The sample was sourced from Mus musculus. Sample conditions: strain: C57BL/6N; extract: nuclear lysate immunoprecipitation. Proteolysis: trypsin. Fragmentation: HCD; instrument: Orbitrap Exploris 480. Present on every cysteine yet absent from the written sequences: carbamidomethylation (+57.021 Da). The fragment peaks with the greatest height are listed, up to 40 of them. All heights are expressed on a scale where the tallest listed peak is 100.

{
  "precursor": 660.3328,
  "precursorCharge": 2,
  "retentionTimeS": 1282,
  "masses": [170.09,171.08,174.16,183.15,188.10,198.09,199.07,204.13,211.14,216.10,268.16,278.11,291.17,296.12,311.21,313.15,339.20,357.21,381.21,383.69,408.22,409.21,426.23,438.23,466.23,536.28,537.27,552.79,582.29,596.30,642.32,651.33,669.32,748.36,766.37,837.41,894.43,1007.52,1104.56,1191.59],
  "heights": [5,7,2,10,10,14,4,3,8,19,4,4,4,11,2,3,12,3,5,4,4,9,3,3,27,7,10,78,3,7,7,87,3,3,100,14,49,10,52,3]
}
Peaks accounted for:
y(2) +GK 204.13
y(3) +S 291.17
y(4) +F 438.23
y(6) +GS 582.29
y(7) +S 669.32
y(8) +P 766.37
y(8)++ 383.69
y(9) +A 837.41
y(10) +G 894.43
y(11) +L 1007.52
y(12) +P 1104.56
y(12)++ 552.79
y(13) +S 1191.59
y(13)++ 596.30
b(2) +QS 216.10
b(3) +P 313.15
b(4) +L 426.23
y(8)-H2O 748.36
b(2)-H2O 198.09
b(2)-NH3 199.07
b(3)-NH3 296.12
b(4)-H2O 408.22
b(4)-NH3 409.21
b(5)-NH3 466.23
b(6)-H2O 536.28
b(6)-NH3 537.27
a(2) 188.10
precursor-H2O++ 651.33
int(PL-CO) 183.15
int(PL) 211.14
int(PLG) 268.16
int(PLGA) 339.20
Top candidate: QSPLGAPSGSFSGK 99%
PTMs: none | Formula: C57H90N16O20 | Monoisotopic mass: 1318.6517 Da | Intensity explained: 94% | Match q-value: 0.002 | Protein's organism: Mus musculus | Order taken from the database: G9-S10, G13-K14